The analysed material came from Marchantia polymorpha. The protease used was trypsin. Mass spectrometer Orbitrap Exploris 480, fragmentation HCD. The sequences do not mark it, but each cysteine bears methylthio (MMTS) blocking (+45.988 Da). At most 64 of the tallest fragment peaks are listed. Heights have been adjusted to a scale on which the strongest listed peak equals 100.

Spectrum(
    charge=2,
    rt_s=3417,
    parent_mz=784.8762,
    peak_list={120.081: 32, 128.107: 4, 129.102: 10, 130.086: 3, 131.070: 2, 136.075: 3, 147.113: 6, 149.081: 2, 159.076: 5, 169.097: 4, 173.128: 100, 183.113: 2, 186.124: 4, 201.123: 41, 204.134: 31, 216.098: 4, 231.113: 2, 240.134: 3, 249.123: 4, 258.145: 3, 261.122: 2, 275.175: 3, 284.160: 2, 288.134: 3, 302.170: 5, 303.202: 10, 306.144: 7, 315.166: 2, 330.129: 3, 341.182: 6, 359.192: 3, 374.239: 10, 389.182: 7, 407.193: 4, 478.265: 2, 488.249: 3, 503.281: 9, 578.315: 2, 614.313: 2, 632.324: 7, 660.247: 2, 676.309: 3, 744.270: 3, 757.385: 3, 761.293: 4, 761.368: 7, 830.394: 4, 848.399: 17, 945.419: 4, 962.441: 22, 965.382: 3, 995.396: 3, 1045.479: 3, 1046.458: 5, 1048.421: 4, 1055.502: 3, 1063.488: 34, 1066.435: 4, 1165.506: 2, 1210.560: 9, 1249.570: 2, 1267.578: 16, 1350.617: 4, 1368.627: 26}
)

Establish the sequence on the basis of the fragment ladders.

Precursor: m/z 784.8762; charge: 2+; neutral mass: 1567.738 Da.

y ladder, starting at 19.018 for water plus a proton, read from the C-terminus:
y1 147.113: +128.095 = K
y2 204.134: +57.021 = G
y3 303.202: +99.068 = V
y4 374.239: +71.037 = A
y5 503.281: +129.042 = E
y6 632.324: +129.043 = E
y7 761.368: +129.044 = E
y8 848.399: +87.031 = S
y9 962.441: +114.042 = N
y10 1063.488: +101.047 = T
y11 1210.560: +147.072 = F
y12 1267.578: +57.018 = G
y13 1368.627: +101.049 = T
From: last y ion; to: whole peptide (MH+); difference: 200.12 = a gap that fits L/I + S, or T + V (order open)

In the b series, reading runs from the N-terminus and begins at a proton (1.007):
b2 201.123: +200.116 = a gap that fits L/I + S, or T + V (order open)
b3 302.170: +101.047 = T
b4 359.192: +57.022 = G

Partial sequence: (200.116 Da)TGFTNSEEEAVGK.

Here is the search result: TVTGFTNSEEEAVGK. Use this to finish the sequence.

The gap of 200.116 is TV, calculated 200.116.
Whole peptide: calculated 1567.737 Da, measured 1567.738.

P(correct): 0.99
Interpreted peaks: y1 at 147.113; y2 at 204.134; y3 at 303.202; y4 at 374.239; y5 at 503.281; y6 at 632.324; y7 at 761.368; y8 at 848.399; y9 at 962.441; y10 at 1063.488; y11 at 1210.560; y12 at 1267.578; y13 at 1368.627; b2 at 201.123; b3 at 302.170; b4 at 359.192; y1-18 at 129.102; y1-17 at 130.086; y2-18 at 186.124; y6-18 at 614.313; y8-18 at 830.394; y9-17 at 945.419; y10-18 at 1045.479; y10-17 at 1046.458; y12-18 at 1249.570; y13-18 at 1350.617; y13-17(2+) at 676.309; b2-18 at 183.113; b3-18 at 284.160; b4-18 at 341.182; b5-18 at 488.249; a2 at 173.128; internal-TG at 159.076; internal-TN at 216.098; internal-FT-18 at 231.113; internal-VTG-18 at 240.134; internal-FT at 249.123; internal-VTG at 258.145; internal-TGF-18 at 288.134; internal-TGF at 306.144; internal-EEA at 330.129; internal-TGFT at 407.193; Imm-F at 120.081